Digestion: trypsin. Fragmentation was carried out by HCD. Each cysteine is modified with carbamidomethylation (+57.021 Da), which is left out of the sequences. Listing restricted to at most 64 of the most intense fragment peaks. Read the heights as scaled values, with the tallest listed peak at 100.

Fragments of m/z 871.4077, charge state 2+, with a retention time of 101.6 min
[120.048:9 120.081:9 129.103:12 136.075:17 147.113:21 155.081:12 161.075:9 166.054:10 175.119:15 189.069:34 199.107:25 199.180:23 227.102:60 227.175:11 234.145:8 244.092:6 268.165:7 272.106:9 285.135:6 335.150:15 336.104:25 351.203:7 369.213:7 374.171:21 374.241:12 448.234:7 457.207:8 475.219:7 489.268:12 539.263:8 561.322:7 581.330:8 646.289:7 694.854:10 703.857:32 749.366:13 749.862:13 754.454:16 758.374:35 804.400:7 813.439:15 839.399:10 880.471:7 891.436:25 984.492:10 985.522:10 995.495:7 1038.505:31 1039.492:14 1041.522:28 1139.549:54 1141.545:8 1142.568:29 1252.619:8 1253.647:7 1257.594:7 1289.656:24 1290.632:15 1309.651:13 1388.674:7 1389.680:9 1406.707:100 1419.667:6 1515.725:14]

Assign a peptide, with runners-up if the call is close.
GMM[Oxidation]PGLTFSNELICR (prob. 0.95)

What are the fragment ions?
1406.707 is y12 | 1139.549 is y9 | 189.069 is b2 | 703.857 is y12 2+ | 1038.505 is y8 | 891.436 is y7 | 336.104 is b3 | 199.180 is int. LI-CO | 335.150 is y2 | 175.119 is y1 | 1309.651 is y11 | 155.081 is int. PG | 227.175 is int. LI | 694.854 is y12-H2O 2+ | 161.075 is a2 | 120.081 is imm(F) | 272.106 is b3-CH4SO | 539.263 is b6-CH4SO | 1252.619 is y10 | 448.234 is y3 | 369.213 is int. PGLT | 561.322 is y4 | 268.165 is int. PGL | 804.400 is y6
Probably co-isolated: QDDQDFDGEISFISK/2 at m/z 872.39, with 147.113 is y1 | 234.145 is y2 | 244.092 is b2 | 581.330 is y5 | 880.471 is y8 | 1142.568 is y10 | 1257.594 is y11